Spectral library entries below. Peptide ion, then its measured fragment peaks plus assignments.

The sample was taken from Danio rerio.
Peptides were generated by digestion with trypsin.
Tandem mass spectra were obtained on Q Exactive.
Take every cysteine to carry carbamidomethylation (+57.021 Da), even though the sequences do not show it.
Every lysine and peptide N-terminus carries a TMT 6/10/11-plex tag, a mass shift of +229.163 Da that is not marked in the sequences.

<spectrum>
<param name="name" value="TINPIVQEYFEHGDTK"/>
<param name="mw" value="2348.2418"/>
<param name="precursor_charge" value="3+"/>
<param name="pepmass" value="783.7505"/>
<mz_array>101.072 110.072 120.081 230.171 331.218 343.255 376.277 423.177 444.303 477.326 558.346 571.368 592.349 649.375 741.472 768.484 786.425 867.546 1880.560</mz_array>
<intensity_array>99 546 97 841 121 106 337 110 342 191 999 159 128 410 163 189 166 309 130</intensity_array>
<annotation>"Imm-Q" "Imm-H" "Imm-F" "tag ion" "b1+" "" "y1+" "" "b2+" "y2+" "b3+" "" "y3+" "y4+" "" "b5+" "y5+" "b6+" ""</annotation>
</spectrum>
Probability correct: 99%

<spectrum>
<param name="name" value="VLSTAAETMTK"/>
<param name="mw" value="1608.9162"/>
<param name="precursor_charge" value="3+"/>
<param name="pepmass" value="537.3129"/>
<mz_array>102.056 104.053 110.072 115.087 120.081 149.045 157.098 158.627 167.056 173.092 173.150 175.157 179.092 188.160 195.077 201.087 213.087 230.170 248.181 299.062 300.062 301.244 315.260 329.239 342.218 345.975 360.029 376.276 387.709 416.039 442.324 471.312 477.324 487.307 501.360 511.344 529.356 584.398 586.378 602.407 608.363 612.390 630.404 673.445 683.430 701.440 709.413 772.475 901.526 917.628 1037.924</mz_array>
<intensity_array>204 96 363 50 77 58 69 59 79 60 66 56 47 56 62 51 88 894 283 220 356 163 60 432 61 53 65 870 53 53 381 83 999 62 63 68 322 65 54 80 298 489 516 85 218 710 82 275 137 60 61</intensity_array>
<annotation>"Imm-E" "Imm-M" "" "" "" "" "" "" "" "int. TA" "" "" "" "" "" "int. AE" "" "tag ion" "" "" "" "a1+" "" "b1+" "" "" "" "y1+" "" "" "b2+" "" "y2+" "" "a3+" "b3-H2O+" "b3+" "" "" "a4+" "y3+" "b4-H2O+" "b4+" "a5+" "b5-H2O+" "b5+" "y4+" "b6+" "b7+" "" ""</annotation>
</spectrum>
Probability correct: 90%